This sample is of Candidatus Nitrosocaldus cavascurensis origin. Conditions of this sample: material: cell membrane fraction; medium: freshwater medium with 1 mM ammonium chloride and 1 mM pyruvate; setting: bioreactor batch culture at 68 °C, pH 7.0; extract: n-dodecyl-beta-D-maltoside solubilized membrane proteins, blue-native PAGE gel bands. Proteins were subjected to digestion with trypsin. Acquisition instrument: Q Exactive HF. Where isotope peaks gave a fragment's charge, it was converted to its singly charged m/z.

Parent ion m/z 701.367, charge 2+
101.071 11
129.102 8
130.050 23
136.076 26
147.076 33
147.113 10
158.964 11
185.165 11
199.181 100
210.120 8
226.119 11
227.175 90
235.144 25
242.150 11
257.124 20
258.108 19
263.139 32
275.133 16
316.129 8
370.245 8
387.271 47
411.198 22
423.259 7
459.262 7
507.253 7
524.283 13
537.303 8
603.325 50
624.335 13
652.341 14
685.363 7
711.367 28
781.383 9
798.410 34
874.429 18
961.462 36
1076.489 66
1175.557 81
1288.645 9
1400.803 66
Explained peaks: 129.102 is y1-H2O, 136.076 is Y immonium, 147.113 is y1, 199.181 is a2, 227.175 is b2, 423.259 is y3, 537.303 is y4, 624.335 is y5, 711.367 is y6, 874.429 is y7, 961.462 is y8, 1076.489 is y9, 1175.557 is y10, 1288.645 is y11
Peptide call: ILVDSYSSNYLK (almost certain)
Backbone bonds with an ion: 10 of 11
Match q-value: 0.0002
From protein: Putative iron-sulfur cluster insertion protein ErpA (erpA, A0A2K5ASN4)
Residues the ladder does not order: Y10-L11